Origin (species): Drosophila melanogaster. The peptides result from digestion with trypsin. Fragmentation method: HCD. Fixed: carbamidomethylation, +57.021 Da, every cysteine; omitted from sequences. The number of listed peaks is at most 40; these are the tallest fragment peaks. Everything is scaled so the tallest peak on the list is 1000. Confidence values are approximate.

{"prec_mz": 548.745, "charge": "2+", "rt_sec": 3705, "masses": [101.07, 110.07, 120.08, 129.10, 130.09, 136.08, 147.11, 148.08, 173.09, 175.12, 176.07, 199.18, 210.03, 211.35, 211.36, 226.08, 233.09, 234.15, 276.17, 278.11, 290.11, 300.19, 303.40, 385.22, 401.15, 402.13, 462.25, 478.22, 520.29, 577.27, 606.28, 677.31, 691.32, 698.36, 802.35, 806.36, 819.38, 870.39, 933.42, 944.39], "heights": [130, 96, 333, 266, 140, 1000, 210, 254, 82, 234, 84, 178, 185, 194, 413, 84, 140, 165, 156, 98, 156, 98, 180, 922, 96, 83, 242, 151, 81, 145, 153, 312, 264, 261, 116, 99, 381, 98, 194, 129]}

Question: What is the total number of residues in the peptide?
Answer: Its length is 8 residues.

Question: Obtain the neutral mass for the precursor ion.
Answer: From (m/z − 1.00728) × 2 we get 1095.475 Da.

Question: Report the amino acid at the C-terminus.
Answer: R, that is, arginine.

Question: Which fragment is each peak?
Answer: [(175.12, "y1"), (276.17, "y2"), (462.25, "y3"), (577.27, "y4"), (691.32, "y5"), (819.38, "y6"), (933.42, "y7"), (278.11, "b2"), (802.35, "y6-NH3"), (101.07, "immonium Q"), (136.08, "immonium Y")]

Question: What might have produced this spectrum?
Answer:
1. YNQNDWTR, probability 0.99

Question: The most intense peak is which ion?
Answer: m/z 136.08, ion immonium Y, the immonium ion of tyrosine.

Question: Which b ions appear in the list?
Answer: b2.